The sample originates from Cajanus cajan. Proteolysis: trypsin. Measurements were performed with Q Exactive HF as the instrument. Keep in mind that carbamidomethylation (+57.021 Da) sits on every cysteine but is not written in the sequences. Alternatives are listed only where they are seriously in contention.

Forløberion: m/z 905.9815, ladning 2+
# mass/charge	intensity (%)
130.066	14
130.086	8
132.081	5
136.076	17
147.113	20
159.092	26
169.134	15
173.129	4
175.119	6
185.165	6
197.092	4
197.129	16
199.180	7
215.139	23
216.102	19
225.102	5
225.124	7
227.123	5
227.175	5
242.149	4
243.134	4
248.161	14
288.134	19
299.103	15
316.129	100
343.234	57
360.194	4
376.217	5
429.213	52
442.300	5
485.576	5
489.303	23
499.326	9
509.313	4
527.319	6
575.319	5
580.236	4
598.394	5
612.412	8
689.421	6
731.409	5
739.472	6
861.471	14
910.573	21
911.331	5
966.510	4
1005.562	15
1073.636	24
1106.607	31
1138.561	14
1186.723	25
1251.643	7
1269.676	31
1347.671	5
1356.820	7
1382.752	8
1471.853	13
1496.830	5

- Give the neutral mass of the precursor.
  1809.948 Da, obtained as 2 × (m/z − 1.00728).

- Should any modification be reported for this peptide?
  No modifications to list.

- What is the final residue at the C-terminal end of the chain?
  Lysine [K].

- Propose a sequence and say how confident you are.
  WELIYTTSQSILQTK
Probability: 0.99

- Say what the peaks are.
  147.113 (y1 +K); 248.161 (y2 +T); 376.217 (y3 +Q); 489.303 (y4 +L); 689.421 (y6 +SI); 1005.562 (y9 +TSQ); 1106.607 (y10 +T); 1269.676 (y11 +Y); 1382.752 (y12 +I); 316.129 (b2 +WE); 429.213 (b3 +L); 130.086 (y1-NH3); 288.134 (a2); 199.180 (internal LI-CO); 215.139 (internal EL-CO); 225.124 (internal EL-H2O); 227.175 (internal LI); 242.149 (internal LQ); 243.134 (internal EL); 136.076 (Y immonium); 159.092 (W immonium)

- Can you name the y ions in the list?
  y1, y2, y3, y4, y6, y9, y10, y11 and y12.

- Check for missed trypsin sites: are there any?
  None present.